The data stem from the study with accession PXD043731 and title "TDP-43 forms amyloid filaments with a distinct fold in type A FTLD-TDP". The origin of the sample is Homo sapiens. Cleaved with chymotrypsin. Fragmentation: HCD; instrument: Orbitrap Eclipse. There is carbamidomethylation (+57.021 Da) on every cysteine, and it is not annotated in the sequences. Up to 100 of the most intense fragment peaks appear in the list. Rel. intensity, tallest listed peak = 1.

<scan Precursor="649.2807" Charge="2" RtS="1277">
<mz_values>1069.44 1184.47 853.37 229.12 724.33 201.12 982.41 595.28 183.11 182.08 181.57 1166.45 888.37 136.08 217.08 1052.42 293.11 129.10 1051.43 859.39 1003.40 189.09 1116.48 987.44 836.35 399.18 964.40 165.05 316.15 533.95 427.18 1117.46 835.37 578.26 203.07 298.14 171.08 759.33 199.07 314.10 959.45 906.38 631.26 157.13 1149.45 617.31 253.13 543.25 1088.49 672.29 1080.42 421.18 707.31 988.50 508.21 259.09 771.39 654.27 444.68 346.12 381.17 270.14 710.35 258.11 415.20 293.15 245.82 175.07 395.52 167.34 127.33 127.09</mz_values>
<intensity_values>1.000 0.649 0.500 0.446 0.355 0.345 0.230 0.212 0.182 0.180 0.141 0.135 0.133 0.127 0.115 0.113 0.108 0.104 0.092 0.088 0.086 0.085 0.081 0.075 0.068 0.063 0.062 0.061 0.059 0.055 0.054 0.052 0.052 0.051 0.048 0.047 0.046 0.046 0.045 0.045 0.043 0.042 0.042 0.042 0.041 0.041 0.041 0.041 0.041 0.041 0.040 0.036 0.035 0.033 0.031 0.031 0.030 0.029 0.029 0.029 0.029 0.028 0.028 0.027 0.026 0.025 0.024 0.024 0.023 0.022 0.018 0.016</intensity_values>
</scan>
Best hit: LDSEEERQEY
Est. probability: 0.99
Close rivals: nothing close
PTMs: none; Formula: C53H80N14O24; Theoretical neutral mass: 1296.5470 Da; Precursor mass error: -0.1 ppm; Bonds covered: 9 of 9; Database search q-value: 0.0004; Species: Homo sapiens; Order not shown by the fragments: none
Peak assignments: y1 (182.08), y4 (595.28), y5 (724.33), y6 (853.37), y7 (982.41), y8 (1069.44), y9 (1184.47), b2 (229.12), b3 (316.15), b7 (859.39), b8 (987.44), b9 (1116.48), y2-H2O (293.11), y3-H2O (421.18), y4-NH3 (578.26), y5-NH3 (707.31), y6-H2O (835.37), y6-NH3 (836.35), y7-H2O (964.40), y8-H2O (1051.43), y8-NH3 (1052.42), y9-H2O (1166.45), b3-H2O (298.14), a2 (201.12), a8 (959.45), a9 (1088.49), int(DS-CO) (175.07), int(SE-CO) (189.09), int(SE-H2O) (199.07), int(DS) (203.07), int(SE) (217.08), int(QE) (258.11), int(EE) (259.09), int(EER) (415.20), int(EERQ) (543.25), imm. Y (136.08)